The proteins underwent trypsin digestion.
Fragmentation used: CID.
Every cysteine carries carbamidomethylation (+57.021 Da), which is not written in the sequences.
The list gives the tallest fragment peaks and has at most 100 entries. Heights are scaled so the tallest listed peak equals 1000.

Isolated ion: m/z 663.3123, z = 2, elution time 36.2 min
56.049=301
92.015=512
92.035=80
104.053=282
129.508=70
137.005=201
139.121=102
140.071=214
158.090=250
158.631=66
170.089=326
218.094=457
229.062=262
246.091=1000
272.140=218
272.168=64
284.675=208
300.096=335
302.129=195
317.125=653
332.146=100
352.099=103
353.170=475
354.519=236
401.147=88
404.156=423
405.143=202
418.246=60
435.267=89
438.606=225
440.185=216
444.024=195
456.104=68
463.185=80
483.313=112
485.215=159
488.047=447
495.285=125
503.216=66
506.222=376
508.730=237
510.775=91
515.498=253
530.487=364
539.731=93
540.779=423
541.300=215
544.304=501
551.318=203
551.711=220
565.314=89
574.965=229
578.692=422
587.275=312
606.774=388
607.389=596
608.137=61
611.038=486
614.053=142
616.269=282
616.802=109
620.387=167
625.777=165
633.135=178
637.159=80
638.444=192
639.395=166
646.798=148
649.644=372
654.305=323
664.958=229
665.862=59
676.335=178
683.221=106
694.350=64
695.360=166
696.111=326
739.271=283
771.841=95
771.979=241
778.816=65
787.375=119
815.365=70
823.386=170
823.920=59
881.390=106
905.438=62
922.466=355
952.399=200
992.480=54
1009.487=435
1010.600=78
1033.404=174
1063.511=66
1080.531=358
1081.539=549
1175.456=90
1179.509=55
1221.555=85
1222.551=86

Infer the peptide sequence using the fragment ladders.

Precursor neutral mass is 1324.610 Da (m/z 663.3123, charge state 2+).

The y series is read from the C-terminus and starts from water plus a proton (19.018):
y 418.246: +399.228 = residues not identified by this step
y 565.314: +147.068 = F
y 694.350: +129.036 = E
y 823.386: +129.036 = E
y 922.466: +99.080 = V
y 1009.487: +87.021 = S
y 1080.531: +71.044 = A
Interval from the last y ion to the full peptide (MH+): 245.09 = a gap, perhaps M + N

b series, read from the N-terminus, beginning at a proton (1.007):
b2 246.091: +245.084 = a gap, perhaps M + N
b3 317.125: +71.034 = A
b4 404.156: +87.031 = S
b 1179.509: +775.353 = residues not identified by this step
Whole peptide (MH+, less water) minus the last b ion: 128.10 = K

The complement of y 418.246 lies 271.13 from b 1179.509: a gap, perhaps D + R

That gives {245.084}ASVEEF{271.13}K; these steps do not settle the rest.

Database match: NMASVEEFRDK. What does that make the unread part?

- NM: calculated 245.083, observed 245.084
- RD: calculated 271.128, observed 271.13
Whole peptide: calculated 1324.608 Da, measured 1324.610.

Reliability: 99%
Assigned peaks:
104.053: immonium M
218.094: a2
229.062: b2-NH3
246.091: b2
300.096: b3-NH3
317.125: b3
404.156: b4
418.246: y3
485.215: b5-H2O
540.779: y9++
565.314: y4
654.305: precursor-H2O++
676.335: y5-H2O
694.350: y5
823.386: y6
905.438: y7-NH3
922.466: y7
992.480: y8-NH3
1009.487: y8
1063.511: y9-NH3
1080.531: y9
1179.509: b10